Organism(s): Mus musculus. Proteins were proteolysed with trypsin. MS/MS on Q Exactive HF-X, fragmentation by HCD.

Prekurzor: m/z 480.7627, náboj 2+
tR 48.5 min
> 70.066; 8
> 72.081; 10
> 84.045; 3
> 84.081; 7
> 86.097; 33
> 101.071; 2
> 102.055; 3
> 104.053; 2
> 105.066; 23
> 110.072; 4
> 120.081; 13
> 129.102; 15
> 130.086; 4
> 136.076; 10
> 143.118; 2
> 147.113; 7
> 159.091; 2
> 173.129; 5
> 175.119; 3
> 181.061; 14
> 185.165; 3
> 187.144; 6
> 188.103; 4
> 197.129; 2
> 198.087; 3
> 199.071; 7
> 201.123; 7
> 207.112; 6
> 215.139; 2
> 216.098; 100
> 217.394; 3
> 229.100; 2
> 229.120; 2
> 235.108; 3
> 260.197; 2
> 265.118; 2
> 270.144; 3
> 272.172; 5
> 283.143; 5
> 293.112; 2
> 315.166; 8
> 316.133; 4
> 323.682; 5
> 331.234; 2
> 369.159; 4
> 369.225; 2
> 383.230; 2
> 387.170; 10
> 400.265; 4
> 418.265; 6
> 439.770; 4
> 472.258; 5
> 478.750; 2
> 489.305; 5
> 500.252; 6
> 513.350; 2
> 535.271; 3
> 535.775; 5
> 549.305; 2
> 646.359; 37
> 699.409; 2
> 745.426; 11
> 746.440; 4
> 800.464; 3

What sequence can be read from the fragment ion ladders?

The 2+ precursor ion, m/z 480.7627, has neutral mass 959.511 Da.

In the y series, reading runs from the C-terminus and begins at water plus a proton (19.018):
y1 147.113: +128.095 = K
y2 260.197: +113.084 = L/I
y3 331.234: +71.037 = A
y4 418.265: +87.031 = S
y5 549.305: +131.040 = M
y6 646.359: +97.054 = P
y7 745.426: +99.067 = V
The last y ion falls 215.09 short of MH+, which corresponds to a gap consistent with N + T, or Q + S

b series, read from the N-terminus, starting from a proton (1.007):
b2 216.098: +215.091 = a gap consistent with N + T, or Q + S
b3 315.166: +99.068 = V

Combined: [215.091]VPMSALK. These steps give only the mass of each gap. L = Leu or Ile.

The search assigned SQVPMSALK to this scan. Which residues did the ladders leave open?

- SQ: calculated 215.091, observed 215.091
Peptide mass: 959.511 Da (calculated).

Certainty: 99%
Peaks accounted for: 70.066 (Imm-P) | 72.081 (Imm-V) | 84.045 (Imm-Q-NH3) | 84.081 (Imm-K-NH3) | 86.097 (Imm-L/I) | 101.071 (Imm-Q) | 104.053 (Imm-M) | 129.102 (y1-H2O+) | 130.086 (y1-NH3+) | 147.113 (y1+) | 188.103 (a2+) | 197.129 (int. VP) | 198.087 (b2-H2O+) | 199.071 (b2-NH3+) | 201.123 (y4-NH3++) | 216.098 (b2+) | 229.100 (int. PM) | 260.197 (y2+) | 315.166 (b3+) | 316.133 (int. PMS) | 323.682 (y6++) | 331.234 (y3+) | 387.170 (int. PMSA) | 418.265 (y4+) | 500.252 (int. PMSAL) | 549.305 (y5+) | 646.359 (y6+) | 745.426 (y7+)